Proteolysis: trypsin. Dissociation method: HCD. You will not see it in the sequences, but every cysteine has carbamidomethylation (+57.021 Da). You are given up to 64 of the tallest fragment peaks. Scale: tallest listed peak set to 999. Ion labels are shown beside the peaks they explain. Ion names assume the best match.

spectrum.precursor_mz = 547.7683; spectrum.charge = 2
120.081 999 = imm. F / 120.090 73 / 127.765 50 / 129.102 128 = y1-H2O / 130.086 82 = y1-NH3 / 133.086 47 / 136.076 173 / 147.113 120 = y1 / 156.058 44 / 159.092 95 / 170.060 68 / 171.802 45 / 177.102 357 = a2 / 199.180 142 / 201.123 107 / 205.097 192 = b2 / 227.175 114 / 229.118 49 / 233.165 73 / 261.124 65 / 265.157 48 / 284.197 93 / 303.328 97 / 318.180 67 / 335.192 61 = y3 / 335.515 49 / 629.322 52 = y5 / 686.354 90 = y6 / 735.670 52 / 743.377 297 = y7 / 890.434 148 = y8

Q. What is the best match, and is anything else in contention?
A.
1) GFFGGFFSTK | near certain, 99%

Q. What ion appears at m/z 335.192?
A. m/z: 335.192 | Ion: y3 | Description: the last 3 residues (STK), charge 1+

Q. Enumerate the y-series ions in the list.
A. y1, y3, y5, y6, y7 and y8.

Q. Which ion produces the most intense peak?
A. The peak at m/z 120.081 is imm. F: the immonium ion of phenylalanine.